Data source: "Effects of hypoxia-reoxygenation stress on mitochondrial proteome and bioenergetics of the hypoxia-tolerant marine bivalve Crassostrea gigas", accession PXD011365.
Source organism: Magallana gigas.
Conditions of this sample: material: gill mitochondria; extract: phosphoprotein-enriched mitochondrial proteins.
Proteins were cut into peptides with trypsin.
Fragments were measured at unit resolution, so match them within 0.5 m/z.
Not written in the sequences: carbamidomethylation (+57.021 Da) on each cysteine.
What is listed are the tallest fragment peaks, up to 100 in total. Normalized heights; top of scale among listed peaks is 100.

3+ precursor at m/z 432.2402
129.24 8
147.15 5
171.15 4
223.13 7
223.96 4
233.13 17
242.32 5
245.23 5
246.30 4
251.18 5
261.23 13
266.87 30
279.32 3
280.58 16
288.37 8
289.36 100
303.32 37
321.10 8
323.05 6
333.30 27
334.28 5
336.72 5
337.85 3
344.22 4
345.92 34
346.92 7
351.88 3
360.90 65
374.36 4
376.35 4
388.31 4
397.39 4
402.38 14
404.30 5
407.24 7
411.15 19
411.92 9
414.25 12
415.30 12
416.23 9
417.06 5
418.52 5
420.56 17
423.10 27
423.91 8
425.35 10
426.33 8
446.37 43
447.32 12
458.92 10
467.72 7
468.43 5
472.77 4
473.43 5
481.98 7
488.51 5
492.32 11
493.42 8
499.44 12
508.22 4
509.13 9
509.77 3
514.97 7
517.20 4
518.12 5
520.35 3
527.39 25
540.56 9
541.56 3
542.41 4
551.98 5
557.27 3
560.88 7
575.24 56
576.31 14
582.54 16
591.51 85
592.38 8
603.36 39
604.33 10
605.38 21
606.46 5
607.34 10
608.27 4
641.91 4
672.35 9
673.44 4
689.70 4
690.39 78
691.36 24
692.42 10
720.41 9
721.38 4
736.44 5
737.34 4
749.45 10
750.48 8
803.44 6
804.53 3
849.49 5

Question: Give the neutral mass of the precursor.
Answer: 1293.699 Da. Working: subtract the proton mass 1.00728 from the m/z, then multiply by 3.

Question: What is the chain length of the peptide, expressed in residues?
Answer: 10 residues.

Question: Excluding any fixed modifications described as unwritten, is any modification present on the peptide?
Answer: Modifications to report: none.

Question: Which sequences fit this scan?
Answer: IKSYLDELWK
Match confidence: very strong

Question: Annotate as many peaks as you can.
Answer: 147.15 is y1 | 242.32 is b2 | 288.37 is y4^2 | 303.32 is b5^2 | 333.30 is y2 | 345.92 is y5^2 | 360.90 is b6^2 | 402.38 is y6^2 | 425.35 is b7^2 | 446.37 is y3 | 447.32 is y3 13C | 492.32 is b4 | 527.39 is y8^2 | 575.24 is y4 | 576.31 is y4 13C | 591.51 is y9^2 | 605.38 is b5 | 606.46 is b5 13C | 690.39 is y5 | 691.36 is y5 13C | 720.41 is b6 | 721.38 is b6 13C | 803.44 is y6 | 804.53 is y6 13C | 849.49 is b7

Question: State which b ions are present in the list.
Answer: b2, b4, b5, b6 and b7.